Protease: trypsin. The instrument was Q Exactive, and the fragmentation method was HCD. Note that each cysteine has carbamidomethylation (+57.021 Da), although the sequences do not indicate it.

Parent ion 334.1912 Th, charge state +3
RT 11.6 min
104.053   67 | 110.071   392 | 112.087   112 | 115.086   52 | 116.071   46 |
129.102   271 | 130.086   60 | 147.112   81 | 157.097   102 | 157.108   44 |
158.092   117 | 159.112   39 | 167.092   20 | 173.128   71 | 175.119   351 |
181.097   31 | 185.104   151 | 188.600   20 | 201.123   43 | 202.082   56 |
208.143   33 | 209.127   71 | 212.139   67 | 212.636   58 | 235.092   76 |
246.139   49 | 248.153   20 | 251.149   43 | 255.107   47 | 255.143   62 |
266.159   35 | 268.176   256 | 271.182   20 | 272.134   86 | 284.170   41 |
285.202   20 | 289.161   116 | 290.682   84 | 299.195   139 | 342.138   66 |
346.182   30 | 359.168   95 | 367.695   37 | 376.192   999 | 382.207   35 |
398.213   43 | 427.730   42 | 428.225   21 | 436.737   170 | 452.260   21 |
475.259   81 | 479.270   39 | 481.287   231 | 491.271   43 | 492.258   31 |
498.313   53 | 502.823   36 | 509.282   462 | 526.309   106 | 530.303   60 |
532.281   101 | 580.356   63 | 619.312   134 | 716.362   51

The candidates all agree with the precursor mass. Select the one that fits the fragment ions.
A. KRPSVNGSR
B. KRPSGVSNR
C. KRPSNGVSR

B; KRPSGVSNR.

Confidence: 99%
Identified fragments: immonium R-NH3 112.087; internal GV-CO 129.102; internal GV 157.097; y1-H2O 157.108; y1-NH3 158.092; y1 175.119; y3 2+ 188.600; internal SN 202.082; b5-NH3 2+ 255.143; b2-NH3 268.176; y2-NH3 272.134; b2 285.202; y2 289.161; y3-NH3 359.168; y3 376.192; internal RPSG 398.213; y8-H2O 2+ 427.730; y8-NH3 2+ 428.225; y8 2+ 436.737; b4-NH3 452.260; y4 475.259; a5 498.313; b5-NH3 509.282; b5 526.309; y5 532.281; y6 619.312; y7 716.362